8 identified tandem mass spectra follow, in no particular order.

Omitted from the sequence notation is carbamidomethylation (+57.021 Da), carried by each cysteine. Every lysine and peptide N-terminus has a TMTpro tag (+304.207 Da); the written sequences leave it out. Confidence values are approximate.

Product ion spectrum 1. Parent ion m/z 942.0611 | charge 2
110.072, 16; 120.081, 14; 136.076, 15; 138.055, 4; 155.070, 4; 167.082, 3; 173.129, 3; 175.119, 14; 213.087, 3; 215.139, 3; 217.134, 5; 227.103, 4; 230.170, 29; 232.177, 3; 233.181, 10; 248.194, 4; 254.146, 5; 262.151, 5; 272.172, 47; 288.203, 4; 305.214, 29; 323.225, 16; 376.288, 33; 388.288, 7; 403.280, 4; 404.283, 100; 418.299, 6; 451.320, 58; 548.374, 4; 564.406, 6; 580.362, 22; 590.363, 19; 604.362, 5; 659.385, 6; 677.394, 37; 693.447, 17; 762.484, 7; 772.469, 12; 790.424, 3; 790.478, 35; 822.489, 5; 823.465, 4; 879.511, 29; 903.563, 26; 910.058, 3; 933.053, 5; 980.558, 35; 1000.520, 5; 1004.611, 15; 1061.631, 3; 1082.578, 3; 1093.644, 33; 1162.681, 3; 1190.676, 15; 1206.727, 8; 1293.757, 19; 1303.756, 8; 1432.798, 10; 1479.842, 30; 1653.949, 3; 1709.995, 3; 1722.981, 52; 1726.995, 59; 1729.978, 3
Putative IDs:
  VWSILTGELEK, almost certain
Mass error: +0.8 ppm
Bonds covered: 10 of 10
Interpreted peaks:
404.283,b1
451.320,y1
677.394,b3
980.558,y6
790.478,b4
376.288,a1
1093.644,y7
1479.842,y10
305.214,intact tag
879.511,y5
903.563,b5
580.362,y2
1293.757,y9
590.363,b2
693.447,y3
1004.611,b6
1190.676,b8
772.469,b4-H2O
1432.798,b10
1206.727,y8
1303.756,b9
762.484,a4
659.385,b3-H2O
933.053,prec-H2O²⁺
822.489,y4
1061.631,b7
215.139,internal-LT
1162.681,a8

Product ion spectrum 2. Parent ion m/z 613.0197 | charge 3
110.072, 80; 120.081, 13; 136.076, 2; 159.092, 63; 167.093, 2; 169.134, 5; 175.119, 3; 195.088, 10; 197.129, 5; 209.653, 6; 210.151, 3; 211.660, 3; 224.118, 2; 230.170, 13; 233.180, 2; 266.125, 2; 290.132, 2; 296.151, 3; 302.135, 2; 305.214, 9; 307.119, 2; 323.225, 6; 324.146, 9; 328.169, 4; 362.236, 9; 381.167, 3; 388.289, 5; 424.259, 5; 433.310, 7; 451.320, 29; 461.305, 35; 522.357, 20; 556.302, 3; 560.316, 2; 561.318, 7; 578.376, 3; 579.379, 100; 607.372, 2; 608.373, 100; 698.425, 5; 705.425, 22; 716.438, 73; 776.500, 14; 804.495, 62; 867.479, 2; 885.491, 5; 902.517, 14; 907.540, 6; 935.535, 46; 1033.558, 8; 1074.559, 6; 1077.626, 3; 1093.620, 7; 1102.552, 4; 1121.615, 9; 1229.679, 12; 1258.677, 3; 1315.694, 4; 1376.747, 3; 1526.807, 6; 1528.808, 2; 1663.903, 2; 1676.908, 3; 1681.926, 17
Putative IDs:
  GVFPVMWHGAK, almost certain
Mass error: +0.4 ppm
Bonds covered: 10 of 10
Interpreted peaks:
608.373,b3
579.379,y3
110.072,imm H
716.438,y4
159.092,imm W
804.495,b5
935.535,b6
461.305,b2
451.320,y1
705.425,b4
522.357,y2
902.517,y5
776.500,a5
120.081,imm F
1229.679,y8
195.088,internal-HG
1121.615,b7
305.214,intact tag
324.146,internal-WH
362.236,b1
1033.558,y6
1093.620,a7
433.310,a2
907.540,a6
197.129,internal-PV
698.425,y4-H2O
885.491,y5-NH3
169.134,internal-PV-CO
1315.694,b9
328.169,internal-PVM
1376.747,y9
296.151,internal-WH-CO
1258.677,b8
381.167,internal-WHG
167.093,internal-HG-CO
266.125,internal-HGA

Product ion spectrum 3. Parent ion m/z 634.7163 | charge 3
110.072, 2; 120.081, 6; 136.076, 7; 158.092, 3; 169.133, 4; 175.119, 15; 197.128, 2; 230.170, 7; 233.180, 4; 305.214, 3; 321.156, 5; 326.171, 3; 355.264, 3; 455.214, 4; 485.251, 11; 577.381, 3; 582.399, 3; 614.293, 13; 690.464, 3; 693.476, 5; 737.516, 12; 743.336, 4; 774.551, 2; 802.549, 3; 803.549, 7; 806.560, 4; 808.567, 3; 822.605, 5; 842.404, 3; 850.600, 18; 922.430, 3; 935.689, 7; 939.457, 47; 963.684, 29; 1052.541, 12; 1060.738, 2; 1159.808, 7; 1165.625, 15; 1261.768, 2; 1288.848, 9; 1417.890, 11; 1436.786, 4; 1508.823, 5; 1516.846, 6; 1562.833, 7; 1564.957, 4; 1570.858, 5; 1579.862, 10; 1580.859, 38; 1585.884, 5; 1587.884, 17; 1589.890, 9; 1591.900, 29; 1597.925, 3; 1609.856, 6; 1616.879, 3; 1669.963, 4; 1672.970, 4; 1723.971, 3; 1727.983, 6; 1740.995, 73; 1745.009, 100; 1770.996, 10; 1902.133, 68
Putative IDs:
  KLLPVEEFYR, almost certain
Mass error: -0.0 ppm
Bonds covered: 9 of 9
Interpreted peaks:
1902.133,prec
939.457,y7
963.684,b3
850.600,b2
175.119,y1
1165.625,y9
614.293,y4
737.516,b1
1052.541,y8
485.251,y3
1417.890,b7
1288.848,b6
136.076,imm Y
935.689,a3
1159.808,b5
120.081,imm F
321.156,y2-NH3
822.605,a2
743.336,y5
455.214,internal-PVEE
1564.957,b8
158.092,y1-NH3
305.214,intact tag
922.430,y7-NH3
326.171,internal-PVE
842.404,y6
1060.738,b4

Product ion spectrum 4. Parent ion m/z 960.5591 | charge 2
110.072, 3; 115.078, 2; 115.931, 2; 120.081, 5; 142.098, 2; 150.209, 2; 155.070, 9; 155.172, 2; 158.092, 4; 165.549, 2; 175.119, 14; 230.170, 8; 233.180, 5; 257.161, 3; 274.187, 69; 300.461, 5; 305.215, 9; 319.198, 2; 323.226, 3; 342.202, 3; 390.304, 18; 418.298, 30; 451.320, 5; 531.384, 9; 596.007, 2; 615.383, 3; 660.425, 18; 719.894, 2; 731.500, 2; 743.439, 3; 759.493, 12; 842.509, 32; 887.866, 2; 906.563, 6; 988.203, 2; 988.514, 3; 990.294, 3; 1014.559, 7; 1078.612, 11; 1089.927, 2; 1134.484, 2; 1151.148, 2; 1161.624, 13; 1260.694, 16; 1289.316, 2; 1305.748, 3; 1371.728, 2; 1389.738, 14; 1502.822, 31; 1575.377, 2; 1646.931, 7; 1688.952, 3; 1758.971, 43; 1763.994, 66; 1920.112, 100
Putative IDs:
  ILEVFGDVQLLDVR, almost certain
Mass error: -0.8 ppm
Bonds covered: 10 of 13
Interpreted peaks:
1920.112,prec
274.187,y2
842.509,y7
1502.822,y13
418.298,b1
660.425,b3
390.304,a1
1260.694,y11
175.119,y1
1389.738,y12
1161.624,y10
759.493,b4
1078.612,b7
305.215,intact tag
531.384,b2
1646.931,b12
1014.559,y9
906.563,b5
120.081,imm F
158.092,y1-NH3
743.439,y6
1305.748,b9
615.383,y5
257.161,y2-NH3
342.202,internal-LEV
731.500,a4
1371.728,y12-H2O

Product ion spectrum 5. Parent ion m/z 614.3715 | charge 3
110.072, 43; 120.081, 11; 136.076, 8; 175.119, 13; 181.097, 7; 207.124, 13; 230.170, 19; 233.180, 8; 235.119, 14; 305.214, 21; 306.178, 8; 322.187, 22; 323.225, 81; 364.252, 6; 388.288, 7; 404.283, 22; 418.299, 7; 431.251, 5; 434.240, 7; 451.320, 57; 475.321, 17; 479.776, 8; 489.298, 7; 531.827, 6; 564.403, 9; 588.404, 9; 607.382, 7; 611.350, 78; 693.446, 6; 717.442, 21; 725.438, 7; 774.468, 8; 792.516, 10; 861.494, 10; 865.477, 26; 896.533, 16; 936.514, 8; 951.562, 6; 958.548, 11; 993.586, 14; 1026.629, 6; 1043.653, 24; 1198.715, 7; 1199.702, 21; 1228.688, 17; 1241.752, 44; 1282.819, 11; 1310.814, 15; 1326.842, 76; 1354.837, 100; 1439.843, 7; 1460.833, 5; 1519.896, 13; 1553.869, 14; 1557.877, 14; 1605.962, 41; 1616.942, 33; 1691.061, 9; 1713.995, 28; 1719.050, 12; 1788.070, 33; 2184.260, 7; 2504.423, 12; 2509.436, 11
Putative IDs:
  LVSNM[Oxidation]AIVEIK, highly likely
Mass error: -3.4 ppm
Bonds covered: 7 of 10
Interpreted peaks:
451.320,y1
865.477,b5
305.214,intact tag
792.516,y4
564.403,y2
936.514,b6
418.299,b1
693.446,y3

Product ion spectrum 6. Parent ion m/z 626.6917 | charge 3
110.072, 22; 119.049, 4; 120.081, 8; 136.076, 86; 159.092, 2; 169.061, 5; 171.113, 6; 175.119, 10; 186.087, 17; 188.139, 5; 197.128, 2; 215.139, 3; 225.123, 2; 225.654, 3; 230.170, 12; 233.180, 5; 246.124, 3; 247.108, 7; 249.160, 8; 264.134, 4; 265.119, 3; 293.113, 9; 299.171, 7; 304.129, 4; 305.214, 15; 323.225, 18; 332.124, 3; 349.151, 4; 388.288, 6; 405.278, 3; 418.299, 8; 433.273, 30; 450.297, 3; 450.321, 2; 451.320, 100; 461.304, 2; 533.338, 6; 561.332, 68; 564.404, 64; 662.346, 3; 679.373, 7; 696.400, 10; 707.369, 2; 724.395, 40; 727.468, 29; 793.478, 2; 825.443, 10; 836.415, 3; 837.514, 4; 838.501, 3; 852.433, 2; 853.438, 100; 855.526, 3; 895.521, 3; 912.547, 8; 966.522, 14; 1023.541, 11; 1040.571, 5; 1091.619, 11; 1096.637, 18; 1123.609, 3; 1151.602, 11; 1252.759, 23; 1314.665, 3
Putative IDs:
  QQYELGQYIK, almost certain
Mass error: -0.6 ppm
Bonds covered: 9 of 9
Interpreted peaks:
451.320,y1
853.438,b4
136.076,imm Y
561.332,b2
564.404,y2
724.395,b3
433.273,b1
727.468,y3
186.087,internal-GQ
305.214,intact tag
966.522,b5
1151.602,b7
1023.541,b6
825.443,a4
696.400,a3
293.113,internal-YE
912.547,y5
299.171,internal-LGQ
533.338,a2
171.113,internal-LG
837.514,y4-H2O
349.151,internal-GQY
1314.665,b8
895.521,y5-NH3
838.501,y4-NH3
836.415,b4-NH3
405.278,a1
855.526,y4
265.119,internal-YE-CO
1123.609,a7
707.369,b3-NH3

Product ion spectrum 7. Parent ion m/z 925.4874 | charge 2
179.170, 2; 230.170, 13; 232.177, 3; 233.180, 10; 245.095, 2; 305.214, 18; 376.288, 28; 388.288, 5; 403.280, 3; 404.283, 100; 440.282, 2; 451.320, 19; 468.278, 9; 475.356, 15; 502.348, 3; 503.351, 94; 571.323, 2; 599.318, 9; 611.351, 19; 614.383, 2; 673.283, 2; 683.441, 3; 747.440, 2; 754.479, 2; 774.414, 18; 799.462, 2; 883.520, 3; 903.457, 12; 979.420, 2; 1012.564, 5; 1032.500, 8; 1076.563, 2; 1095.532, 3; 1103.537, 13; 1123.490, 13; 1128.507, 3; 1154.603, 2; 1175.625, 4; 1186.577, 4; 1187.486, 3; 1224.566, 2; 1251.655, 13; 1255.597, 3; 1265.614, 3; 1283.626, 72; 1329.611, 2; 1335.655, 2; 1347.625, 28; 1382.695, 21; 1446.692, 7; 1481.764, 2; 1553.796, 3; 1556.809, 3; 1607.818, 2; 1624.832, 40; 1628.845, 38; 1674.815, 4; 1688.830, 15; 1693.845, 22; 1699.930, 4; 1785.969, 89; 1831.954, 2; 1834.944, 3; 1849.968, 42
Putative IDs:
  VVPM[Oxidation]AEEYCK, almost certain
Mass error: -0.5 ppm
Bonds covered: 8 of 9
Interpreted peaks:
404.283,b1
503.351,b2
1283.626,y8-CH4SO
1849.968,prec
376.288,a1
1347.625,y8
1382.695,y9-CH4SO
451.320,y1
611.351,y2
774.414,y3
305.214,intact tag
475.356,a2
1103.537,y6
903.457,y4
1032.500,y5
1446.692,y9
1012.564,b7-CH4SO
1186.577,y7-CH4SO
1175.625,b8-CH4SO
683.441,b4-CH4SO
883.520,b6-CH4SO
1076.563,b7
754.479,b5-CH4SO
1335.655,b9-CH4SO
245.095,internal-PM[Oxidation]
747.440,b4
1329.611,y8-H2O

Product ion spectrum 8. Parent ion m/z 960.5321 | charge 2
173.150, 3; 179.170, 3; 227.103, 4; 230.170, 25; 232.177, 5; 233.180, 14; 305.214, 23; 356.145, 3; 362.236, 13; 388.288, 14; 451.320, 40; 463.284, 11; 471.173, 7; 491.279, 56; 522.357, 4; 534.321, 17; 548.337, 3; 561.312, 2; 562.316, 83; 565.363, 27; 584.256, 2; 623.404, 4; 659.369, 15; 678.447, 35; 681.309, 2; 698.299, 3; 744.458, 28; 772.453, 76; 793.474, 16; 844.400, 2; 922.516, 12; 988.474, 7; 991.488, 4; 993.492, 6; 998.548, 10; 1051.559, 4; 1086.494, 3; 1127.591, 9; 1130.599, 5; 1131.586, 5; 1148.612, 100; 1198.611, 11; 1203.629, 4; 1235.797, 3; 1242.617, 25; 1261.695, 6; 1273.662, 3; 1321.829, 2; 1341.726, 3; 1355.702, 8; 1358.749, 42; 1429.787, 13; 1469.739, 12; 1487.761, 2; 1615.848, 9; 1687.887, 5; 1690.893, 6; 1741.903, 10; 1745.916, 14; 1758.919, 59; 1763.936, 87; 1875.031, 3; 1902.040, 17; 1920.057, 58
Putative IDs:
  GEAPLPEEDLNK, almost certain
Mass error: -0.0 ppm
Bonds covered: 11 of 11
Interpreted peaks:
1148.612,y7
562.316,b3
772.453,b5
1920.057,prec
491.279,b2
1358.749,y9
451.320,y1
678.447,y3
744.458,a5
565.363,y2
1242.617,b9
305.214,intact tag
534.321,a3
793.474,y4
659.369,b4
1429.787,y10
362.236,b1
922.516,y5
1469.739,b11
463.284,a2
998.548,b7
1127.591,b8
1355.702,b10
471.173,internal-PEED
1261.695,y8
1131.586,y7-NH3
1130.599,y7-H2O
227.103,internal-PE
1051.559,y6
1341.726,y9-NH3
356.145,internal-PEE
698.299,internal-PEEDLN
548.337,y2-NH3
584.256,internal-PEEDL
681.309,internal-PLPEED

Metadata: Source organism: Python bivittatus. Protein digestion was performed with trypsin. The peptides were measured on Q Exactive HF-X. Fragments with a clear isotope pattern were recalculated as singly charged ions.